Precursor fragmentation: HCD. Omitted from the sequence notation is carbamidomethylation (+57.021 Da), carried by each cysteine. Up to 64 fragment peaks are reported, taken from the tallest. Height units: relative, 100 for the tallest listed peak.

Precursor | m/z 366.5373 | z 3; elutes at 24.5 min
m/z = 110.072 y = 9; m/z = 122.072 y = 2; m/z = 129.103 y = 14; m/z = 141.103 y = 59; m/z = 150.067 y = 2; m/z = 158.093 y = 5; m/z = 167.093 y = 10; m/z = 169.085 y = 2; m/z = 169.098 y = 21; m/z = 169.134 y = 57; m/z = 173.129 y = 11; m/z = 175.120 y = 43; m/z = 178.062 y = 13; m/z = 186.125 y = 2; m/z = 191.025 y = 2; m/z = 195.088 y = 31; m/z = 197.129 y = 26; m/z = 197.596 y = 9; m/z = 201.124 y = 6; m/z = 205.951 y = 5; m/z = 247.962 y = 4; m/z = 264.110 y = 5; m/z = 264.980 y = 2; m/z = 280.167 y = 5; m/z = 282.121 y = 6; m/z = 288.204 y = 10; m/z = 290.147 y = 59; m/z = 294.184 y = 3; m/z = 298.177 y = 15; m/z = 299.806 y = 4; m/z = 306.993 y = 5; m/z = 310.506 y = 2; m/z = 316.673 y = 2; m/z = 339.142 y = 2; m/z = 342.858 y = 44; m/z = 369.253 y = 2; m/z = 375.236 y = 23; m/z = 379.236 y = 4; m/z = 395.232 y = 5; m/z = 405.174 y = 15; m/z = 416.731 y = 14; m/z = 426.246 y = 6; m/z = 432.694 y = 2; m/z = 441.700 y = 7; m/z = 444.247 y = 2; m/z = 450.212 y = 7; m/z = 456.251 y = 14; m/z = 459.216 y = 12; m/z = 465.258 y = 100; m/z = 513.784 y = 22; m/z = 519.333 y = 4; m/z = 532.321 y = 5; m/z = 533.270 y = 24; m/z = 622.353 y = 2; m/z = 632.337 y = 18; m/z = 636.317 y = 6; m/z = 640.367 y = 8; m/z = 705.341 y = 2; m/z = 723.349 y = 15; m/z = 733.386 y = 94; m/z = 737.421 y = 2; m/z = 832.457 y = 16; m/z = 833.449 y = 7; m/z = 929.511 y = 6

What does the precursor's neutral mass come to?
That works out to 1096.590 Da: (m/z − 1.00728) × 3.

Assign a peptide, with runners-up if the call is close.
APPVTVKDDR
Match confidence: 99%

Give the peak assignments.
141.10 [a2]; 158.09 [y1-NH3]; 169.10 [b2]; 169.13 [int PV-CO]; 173.13 [int VT-CO]; 175.12 [y1]; 197.13 [int PV]; 201.12 [int VT]; 280.17 [int PVT-H2O]; 290.15 [y2]; 294.18 [int PPV]; 298.18 [int PVT]; 310.51 [y8^3]; 316.67 [y5^2]; 342.86 [y9^3]; 395.23 [int PPVT]; 405.17 [y3]; 416.73 [y7^2]; 444.25 [int TVKD]; 456.25 [y8-H2O^2]; 465.26 [y8^2]; 513.78 [y9^2]; 533.27 [y4]; 632.34 [y5]; 640.37 [int PVTVKD]; 733.39 [y6]; 832.46 [y7]; 929.51 [y8]